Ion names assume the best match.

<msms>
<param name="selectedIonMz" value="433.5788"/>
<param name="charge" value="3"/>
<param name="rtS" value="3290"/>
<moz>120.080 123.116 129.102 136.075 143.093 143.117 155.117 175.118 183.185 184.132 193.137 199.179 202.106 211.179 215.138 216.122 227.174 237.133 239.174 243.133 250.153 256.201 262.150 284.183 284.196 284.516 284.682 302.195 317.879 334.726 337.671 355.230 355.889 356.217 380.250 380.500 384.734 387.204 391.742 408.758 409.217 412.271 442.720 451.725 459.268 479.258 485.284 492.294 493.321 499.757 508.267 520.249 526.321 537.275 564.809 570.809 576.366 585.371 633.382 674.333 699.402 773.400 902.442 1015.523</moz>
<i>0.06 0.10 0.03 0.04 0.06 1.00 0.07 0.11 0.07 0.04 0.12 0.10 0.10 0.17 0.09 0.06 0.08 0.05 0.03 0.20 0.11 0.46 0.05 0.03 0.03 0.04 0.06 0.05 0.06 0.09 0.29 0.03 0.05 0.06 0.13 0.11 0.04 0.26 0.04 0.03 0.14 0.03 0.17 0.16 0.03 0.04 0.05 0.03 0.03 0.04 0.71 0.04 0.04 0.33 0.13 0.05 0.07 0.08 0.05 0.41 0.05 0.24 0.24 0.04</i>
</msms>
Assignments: [(175.118, "y(1)"), (262.150, "y(2)"), (409.217, "y(3)"), (537.275, "y(4)"), (674.333, "y(5)"), (337.671, "y(5)^2+"), (773.400, "y(6)"), (387.204, "y(6)^2+"), (902.442, "y(7)"), (451.725, "y(7)^2+"), (1015.523, "y(8)"), (508.267, "y(8)^2+"), (564.809, "y(9)^2+"), (284.196, "b(2)"), (526.321, "b(4)"), (520.249, "y(4)-NH3"), (442.720, "y(7)-H2O^2+"), (499.757, "y(8)-NH3^2+"), (143.117, "a(1)"), (256.201, "a(2)"), (199.179, "IL-CO internal"), (215.138, "LE-CO internal"), (227.174, "IL internal"), (237.133, "VH internal"), (243.133, "LE internal"), (356.217, "ILE internal"), (479.258, "LEVH internal"), (120.080, "imm. F")]
Peptide candidates:
* (+57.02)-LILEVHQFSR | fairly high, 85%
Mass error: +0.2 ppm | Bond coverage: 9 of 9 | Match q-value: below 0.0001 | Protein: Spectrin beta chain, non-erythrocytic 1 (SPTBN1, Q01082) | Position in protein: 2015-2024 | Taxon: Homo sapiens | Residues whose order the peaks leave open: none

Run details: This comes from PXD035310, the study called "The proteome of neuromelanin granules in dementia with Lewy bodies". Organism: Homo sapiens. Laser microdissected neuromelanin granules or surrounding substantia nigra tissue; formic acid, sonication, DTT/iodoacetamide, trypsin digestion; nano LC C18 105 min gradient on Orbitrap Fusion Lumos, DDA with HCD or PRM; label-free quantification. Proteins were digested with trypsin. Instrument and fragmentation method: Orbitrap Fusion Lumos, HCD.